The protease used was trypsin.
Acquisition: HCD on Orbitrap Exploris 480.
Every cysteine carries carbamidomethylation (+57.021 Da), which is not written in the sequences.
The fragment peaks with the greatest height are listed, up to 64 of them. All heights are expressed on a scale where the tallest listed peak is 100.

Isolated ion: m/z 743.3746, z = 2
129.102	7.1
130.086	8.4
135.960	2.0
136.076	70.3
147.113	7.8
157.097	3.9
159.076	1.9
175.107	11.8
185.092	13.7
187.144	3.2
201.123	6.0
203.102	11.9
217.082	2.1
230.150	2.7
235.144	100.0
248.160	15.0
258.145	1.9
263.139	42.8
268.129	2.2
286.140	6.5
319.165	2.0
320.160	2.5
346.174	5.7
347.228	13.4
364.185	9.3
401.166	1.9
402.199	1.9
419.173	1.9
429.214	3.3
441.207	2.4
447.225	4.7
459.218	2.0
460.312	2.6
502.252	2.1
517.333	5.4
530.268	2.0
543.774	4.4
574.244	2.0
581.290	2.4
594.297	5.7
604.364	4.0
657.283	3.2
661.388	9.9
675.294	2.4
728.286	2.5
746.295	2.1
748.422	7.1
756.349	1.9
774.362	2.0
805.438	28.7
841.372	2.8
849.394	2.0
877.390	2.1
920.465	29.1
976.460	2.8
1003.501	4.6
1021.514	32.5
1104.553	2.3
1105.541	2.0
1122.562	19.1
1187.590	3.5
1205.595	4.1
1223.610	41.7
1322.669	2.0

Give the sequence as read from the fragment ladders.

Precursor record: m/z 743.3746 | charge 2+ | neutral mass 1484.735 Da.

Stepping through the y ions from the C-terminus, beginning from water plus a proton (19.018):
y1 147.113: +128.095 = K
y2 248.160: +101.047 = T
y3 347.228: +99.068 = V
y4 460.312: +113.084 = L/I
y5 517.333: +57.021 = G
y6 604.364: +87.031 = S
y7 661.388: +57.024 = G
y8 748.422: +87.034 = S
y9 805.438: +57.016 = G
y10 920.465: +115.027 = possibly D
y11 1021.514: +101.049 = T
y12 1122.562: +101.048 = T
y13 1223.610: +101.048 = T
y14 1322.669: +99.059 = V
Remainder from the last y ion to MH+: 163.07 = Y

b series | from N-terminus | start H+ (1.007):
b2 263.139: +262.132 = a gap that could be V + Y
b3 364.185: +101.046 = T

So far the sequence reads YVTTT(115.027 Da)GSGSGLVTK, with masses in place of the unread parts. I and L are not distinguished.

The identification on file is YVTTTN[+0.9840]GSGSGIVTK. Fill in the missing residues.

Gap 115.027 -> N[+0.9840] (115.027)
Its calculated mass is 1484.736 Da, and the precursor gives 1484.735.

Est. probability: 99%
Fragment assignments:
y1-H2O 129.102
y1-NH3 130.086
imm. Y 136.076
y1 147.113
int TT-CO 175.107
int TT-H2O 185.092
int VT 201.123
int TT 203.102
int TN[+0.9840] 217.082
y2-H2O 230.150
a2 235.144
y2 248.160
int SGI 258.145
b2 263.139
b3-H2O 346.174
y3 347.228
b3 364.185
b4-H2O 447.225
y4 460.312
y11-H2O++ 502.252
y5 517.333
y6 604.364
y7 661.388
y8 748.422
y9 805.438
y10 920.465
y11-H2O 1003.501
y11 1021.514
y12-H2O 1104.553
y12-NH3 1105.541
y12 1122.562
y13-H2O 1205.595
y13 1223.610
y14 1322.669